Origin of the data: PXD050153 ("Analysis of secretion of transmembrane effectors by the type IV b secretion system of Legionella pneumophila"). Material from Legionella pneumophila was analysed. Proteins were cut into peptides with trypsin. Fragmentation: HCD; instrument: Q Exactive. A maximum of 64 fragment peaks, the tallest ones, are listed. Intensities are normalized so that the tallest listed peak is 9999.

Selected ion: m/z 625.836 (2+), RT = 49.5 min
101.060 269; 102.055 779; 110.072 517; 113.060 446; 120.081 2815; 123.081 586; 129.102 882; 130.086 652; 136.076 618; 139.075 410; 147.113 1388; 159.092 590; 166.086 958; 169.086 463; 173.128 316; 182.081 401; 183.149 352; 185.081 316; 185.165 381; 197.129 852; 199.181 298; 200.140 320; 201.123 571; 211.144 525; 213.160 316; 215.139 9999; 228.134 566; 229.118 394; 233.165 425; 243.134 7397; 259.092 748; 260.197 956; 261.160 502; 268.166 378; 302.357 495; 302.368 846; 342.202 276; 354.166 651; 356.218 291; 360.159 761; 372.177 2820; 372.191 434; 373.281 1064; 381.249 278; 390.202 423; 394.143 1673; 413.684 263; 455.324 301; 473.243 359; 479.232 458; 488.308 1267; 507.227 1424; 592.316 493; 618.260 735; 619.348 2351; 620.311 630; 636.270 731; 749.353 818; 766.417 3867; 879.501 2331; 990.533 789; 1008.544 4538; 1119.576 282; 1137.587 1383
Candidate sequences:
1. LEELFMDLIK - 0.90
Modified residues: none; Molecular formula: C58H95N11O17S; Intensity explained: 77%; Cleavages seen: 9 of 9; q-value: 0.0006; Observed mass: 1249.657 Da; Residues whose order the peaks leave open: none
Fragment annotation:
m/z 102.055: imm. E
m/z 120.081: imm. F
m/z 129.102: y1-H2O
m/z 130.086: y1-NH3
m/z 147.113: y1
m/z 201.123: internal-DL-CO
m/z 215.139: a2
m/z 229.118: internal-DL
m/z 233.165: internal-LF-CO
m/z 243.134: b2
m/z 259.092: internal-EE
m/z 260.197: y2
m/z 261.160: internal-LF
m/z 342.202: internal-DLI
m/z 354.166: b3-H2O
m/z 360.159: internal-MDL
m/z 372.177: b3
m/z 372.191: internal-ELF-H2O
m/z 373.281: y3
m/z 390.202: internal-ELF
m/z 394.143: internal-FMD
m/z 473.243: internal-MDLI
m/z 488.308: y4
m/z 507.227: internal-LFMD
m/z 619.348: y5
m/z 766.417: y6
m/z 879.501: y7
m/z 990.533: y8-H2O
m/z 1008.544: y8
m/z 1119.576: y9-H2O
m/z 1137.587: y9